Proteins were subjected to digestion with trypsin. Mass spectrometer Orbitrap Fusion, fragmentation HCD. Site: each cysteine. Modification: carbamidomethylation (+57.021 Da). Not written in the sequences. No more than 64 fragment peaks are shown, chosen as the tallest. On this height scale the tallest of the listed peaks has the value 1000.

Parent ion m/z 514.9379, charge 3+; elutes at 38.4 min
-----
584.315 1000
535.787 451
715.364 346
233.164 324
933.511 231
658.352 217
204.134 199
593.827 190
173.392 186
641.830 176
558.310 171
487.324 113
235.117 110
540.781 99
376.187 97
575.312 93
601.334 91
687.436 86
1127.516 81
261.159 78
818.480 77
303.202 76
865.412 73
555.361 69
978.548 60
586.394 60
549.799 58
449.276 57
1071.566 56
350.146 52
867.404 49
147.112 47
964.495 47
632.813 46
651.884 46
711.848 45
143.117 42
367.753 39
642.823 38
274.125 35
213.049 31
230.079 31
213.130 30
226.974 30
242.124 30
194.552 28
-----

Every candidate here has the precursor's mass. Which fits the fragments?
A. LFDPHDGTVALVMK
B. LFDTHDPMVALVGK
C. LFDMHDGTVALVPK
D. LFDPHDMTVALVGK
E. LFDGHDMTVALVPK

D

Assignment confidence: 0.99
Explained peaks: y1 147.112 | y2 204.134 | y3 303.202 | y5 487.324 | y6 586.394 | y7 687.436 | y8 818.480 | y9 933.511 | y10^2+ 535.787 | y11^2+ 584.315 | y12^2+ 641.830 | y13^2+ 715.364 | b2 261.159 | b3 376.187 | b10 1127.516 | y11-H2O^2+ 575.312 | y12-H2O^2+ 632.813 | a2 233.164 | internal PH 235.117 | internal DPH 350.146